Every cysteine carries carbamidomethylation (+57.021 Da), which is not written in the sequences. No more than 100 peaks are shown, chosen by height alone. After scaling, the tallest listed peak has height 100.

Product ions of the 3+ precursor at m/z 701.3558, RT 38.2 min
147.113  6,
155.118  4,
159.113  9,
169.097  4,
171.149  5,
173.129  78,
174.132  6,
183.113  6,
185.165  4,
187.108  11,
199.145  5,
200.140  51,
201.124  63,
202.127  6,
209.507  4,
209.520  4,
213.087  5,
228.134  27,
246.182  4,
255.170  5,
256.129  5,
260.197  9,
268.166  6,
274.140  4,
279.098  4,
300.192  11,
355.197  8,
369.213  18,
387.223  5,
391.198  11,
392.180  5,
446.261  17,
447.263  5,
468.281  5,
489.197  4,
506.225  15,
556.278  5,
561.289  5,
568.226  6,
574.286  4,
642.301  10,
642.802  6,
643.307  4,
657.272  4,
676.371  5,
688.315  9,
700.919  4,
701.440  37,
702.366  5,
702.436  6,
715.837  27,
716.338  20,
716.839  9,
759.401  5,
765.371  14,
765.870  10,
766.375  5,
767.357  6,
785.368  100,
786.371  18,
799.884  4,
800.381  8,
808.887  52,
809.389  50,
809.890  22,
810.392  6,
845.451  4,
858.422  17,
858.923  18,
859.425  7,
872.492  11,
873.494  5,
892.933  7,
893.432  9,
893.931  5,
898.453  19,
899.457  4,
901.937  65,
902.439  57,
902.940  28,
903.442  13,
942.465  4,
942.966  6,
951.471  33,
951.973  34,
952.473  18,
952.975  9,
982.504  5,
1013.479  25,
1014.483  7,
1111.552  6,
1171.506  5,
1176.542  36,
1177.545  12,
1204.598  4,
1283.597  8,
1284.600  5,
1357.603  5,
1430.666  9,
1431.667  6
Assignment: SLVSVSVFGDEHQRN[+0.9840]GELK
Conf.: 0.99
Modifications: deamidation on N15; Molecular formula: C90H144N26O32; Calculated monoisotopic mass: 2101.0440 Da; Backbone bonds with an ion: 14 of 18; Order not shown by the fragments: S1-L2, G9-D10, Q13-R14, G16-E17
Ion assignments: y1 at 147.113; internal-VS-28 at 159.113; internal-VS-18 at 169.097; a2 at 173.129; a2 13C at 174.132; b2-18 at 183.113; internal-VS at 187.108; b2 at 201.124; b2 13C at 202.127; internal-SVS-18 at 256.129; y2 at 260.197; internal-SVS at 274.140; b3 at 300.192; b4-18 at 369.213; b4 at 387.223; internal-SVFG at 391.198; y4 at 446.261; y4 13C at 447.263; b5-18 at 468.281; y9^2 at 556.278; y5 at 561.289; y11^2 at 642.301; y11^2 13C at 642.802; y11^2 13C2 at 643.307; y12^2 at 715.837; y12^2 13C at 716.338; y12^2 13C2 at 716.839; y13^2 at 765.371; y13^2 13C at 765.870; y13^2 13C2 at 766.375; y14-18^2 at 799.884; y14-17^2 at 800.381; y14^2 at 808.887; y14^2 13C at 809.389; y14^2 13C2 at 809.890; y14^2 13C3 at 810.392; y7 at 845.451; y15^2 at 858.422; y15^2 13C at 858.923; y15^2 13C2 at 859.425; y16-18^2 at 892.933; y16-17^2 at 893.432; y16-17^2 13C at 893.931; y16^2 at 901.937; y16^2 13C at 902.439; y16^2 13C2 at 902.940; y16^2 13C3 at 903.442; y17-18^2 at 942.465; y17-17^2 at 942.966; y17^2 at 951.471; y17^2 13C at 951.973; y17^2 13C2 at 952.473; y17^2 13C3 at 952.975; y8 at 982.504; y9 at 1111.552; y11 at 1283.597; y11 13C at 1284.600; y12 at 1430.666; y12 13C at 1431.667

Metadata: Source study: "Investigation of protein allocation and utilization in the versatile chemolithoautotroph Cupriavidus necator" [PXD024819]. Organism: Cupriavidus necator H16. Recorded for this sample: strain: H16 (DSM 428); genome: GCA_000009285.2; material: whole cells; setting: chemostat steady state; medium: minimal medium, ammonium limitation (fructose carbon source); dilution rate: 0.25 per hour. The enzyme used for digestion was trypsin. Instrument: Q Exactive HF; fragmentation: HCD.